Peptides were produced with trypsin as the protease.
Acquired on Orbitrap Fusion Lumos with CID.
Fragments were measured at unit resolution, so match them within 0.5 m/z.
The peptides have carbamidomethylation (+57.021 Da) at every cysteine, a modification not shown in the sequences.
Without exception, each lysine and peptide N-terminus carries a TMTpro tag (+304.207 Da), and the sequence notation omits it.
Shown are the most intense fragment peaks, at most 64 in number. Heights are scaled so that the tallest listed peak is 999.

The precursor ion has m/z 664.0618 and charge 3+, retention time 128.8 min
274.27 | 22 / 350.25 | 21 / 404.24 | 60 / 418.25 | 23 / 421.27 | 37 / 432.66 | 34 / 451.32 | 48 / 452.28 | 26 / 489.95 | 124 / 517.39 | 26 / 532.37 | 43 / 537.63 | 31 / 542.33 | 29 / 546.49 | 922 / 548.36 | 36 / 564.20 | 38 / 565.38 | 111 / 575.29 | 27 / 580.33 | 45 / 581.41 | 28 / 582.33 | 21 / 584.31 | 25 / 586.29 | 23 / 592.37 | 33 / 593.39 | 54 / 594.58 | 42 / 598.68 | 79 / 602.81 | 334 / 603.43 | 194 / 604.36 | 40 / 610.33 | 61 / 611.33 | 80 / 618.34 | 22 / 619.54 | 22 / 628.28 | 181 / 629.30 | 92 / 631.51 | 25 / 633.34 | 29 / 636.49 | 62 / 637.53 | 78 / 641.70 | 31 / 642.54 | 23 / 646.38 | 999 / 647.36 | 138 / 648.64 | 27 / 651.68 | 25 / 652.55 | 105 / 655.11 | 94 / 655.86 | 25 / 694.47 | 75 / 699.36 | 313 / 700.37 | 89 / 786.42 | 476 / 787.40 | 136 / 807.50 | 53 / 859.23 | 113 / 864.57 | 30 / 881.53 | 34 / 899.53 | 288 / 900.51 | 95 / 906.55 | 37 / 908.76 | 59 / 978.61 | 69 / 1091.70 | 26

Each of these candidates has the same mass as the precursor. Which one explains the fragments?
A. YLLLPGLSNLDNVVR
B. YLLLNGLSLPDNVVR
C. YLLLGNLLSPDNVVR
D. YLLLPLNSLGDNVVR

Answer: C

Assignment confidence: secure
Matched peaks: 274.27 -> y2 | 699.36 -> y6 | 350.25 -> y6++ | 786.42 -> y7 | 899.53 -> y8 | 592.37 -> y11++ | 694.47 -> b3 | 807.50 -> b4 | 864.57 -> b5 | 978.61 -> b6 | 489.95 -> b6++ | 1091.70 -> b7 | 546.49 -> b7++ | 602.81 -> b8++ | 646.38 -> b9++ | 859.23 -> b13++ | 584.31 -> y5-H2O | 881.53 -> y8-H2O | 700.37 -> y6 M+1 | 787.40 -> y7 M+1 | 900.51 -> y8 M+1